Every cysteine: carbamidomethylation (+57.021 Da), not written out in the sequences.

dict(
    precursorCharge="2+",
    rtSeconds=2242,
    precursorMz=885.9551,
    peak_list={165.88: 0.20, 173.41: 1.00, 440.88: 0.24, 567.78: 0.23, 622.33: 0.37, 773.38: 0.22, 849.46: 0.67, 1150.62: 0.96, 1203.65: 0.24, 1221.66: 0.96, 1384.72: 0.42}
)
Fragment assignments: y5 (622.33), y7 +NI (849.46), y10 +STL (1150.62), y11 +A (1221.66), y12 +Y (1384.72), y11-H2O (1203.65)
Peptide call: VSEAYASTLNISFNVR
Probability correct: 0.90
Modified residues: none
Elemental formula: C78H123N21O26
Intensity explained: 66%
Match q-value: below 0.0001

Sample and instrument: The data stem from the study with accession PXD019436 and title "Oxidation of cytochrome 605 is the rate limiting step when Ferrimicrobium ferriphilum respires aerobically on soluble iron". This one is from Ferrimicrobium acidiphilum DSM 19497. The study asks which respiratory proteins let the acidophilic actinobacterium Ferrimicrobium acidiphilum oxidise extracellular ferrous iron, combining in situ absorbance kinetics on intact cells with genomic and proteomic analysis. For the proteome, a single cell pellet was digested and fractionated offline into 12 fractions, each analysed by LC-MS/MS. Experimental condition: strain: DSM 19497; material: cells. The peptides result from digestion with trypsin. These are HCD spectra acquired on Orbitrap Fusion.